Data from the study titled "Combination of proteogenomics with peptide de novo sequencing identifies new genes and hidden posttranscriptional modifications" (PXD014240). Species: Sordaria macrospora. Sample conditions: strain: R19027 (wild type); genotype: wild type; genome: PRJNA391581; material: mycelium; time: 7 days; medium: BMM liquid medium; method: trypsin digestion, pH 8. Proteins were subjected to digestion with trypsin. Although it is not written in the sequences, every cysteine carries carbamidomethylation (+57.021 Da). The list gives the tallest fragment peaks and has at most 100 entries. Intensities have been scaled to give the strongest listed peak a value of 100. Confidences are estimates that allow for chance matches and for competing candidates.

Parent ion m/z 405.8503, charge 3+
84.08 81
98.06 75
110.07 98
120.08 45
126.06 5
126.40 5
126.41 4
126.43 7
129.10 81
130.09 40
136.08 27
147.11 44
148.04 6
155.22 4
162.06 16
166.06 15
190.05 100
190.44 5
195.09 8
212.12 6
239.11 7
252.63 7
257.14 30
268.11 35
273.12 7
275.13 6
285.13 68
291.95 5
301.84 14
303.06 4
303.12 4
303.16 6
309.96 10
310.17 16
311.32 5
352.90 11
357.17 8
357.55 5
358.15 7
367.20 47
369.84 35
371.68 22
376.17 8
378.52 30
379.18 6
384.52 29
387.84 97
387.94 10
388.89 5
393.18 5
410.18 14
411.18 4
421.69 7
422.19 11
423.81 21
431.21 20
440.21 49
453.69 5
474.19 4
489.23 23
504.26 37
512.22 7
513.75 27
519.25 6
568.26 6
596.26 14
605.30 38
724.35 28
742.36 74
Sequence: (ac)-M(ox)FHHTHGYK
Estimated confidence: 99%
Modified residues: acetylation on the N-terminus and oxidation on M1 | From protein: Dehydrogenase FUB6 (SMACR_08726, A0A8S8ZAX0) | Location: 1-9 | Protein's organism: Sordaria macrospora | Residues the ladder does not order: none
What each peak is: 84.08 = imm(K-NH3); 110.07 = imm(H); 120.08 = imm(F); 129.10 = y1-H2O+; 130.09 = y1-NH3+; 136.08 = imm(Y); 147.11 = y1+; 162.06 = a1+; 190.05 = b1+; 195.09 = int(HG); 239.11 = int(HT); 252.63 = y4++; 257.14 = int(FH-CO); 273.12 = b2-CH4SO+; 275.13 = int(HH); 285.13 = int(FH); 303.16 = y5++; 310.17 = y2+; 367.20 = y3+; 371.68 = y6++; 384.52 = precursor-CH4SO+++; 410.18 = b3-CH4SO+; 422.19 = int(FHH); 431.21 = y7-H2O++; 440.21 = y7++; 453.69 = b7++; 474.19 = b3+; 504.26 = y4+; 513.75 = y8++; 605.30 = y5+; 724.35 = y6-H2O+; 742.36 = y6+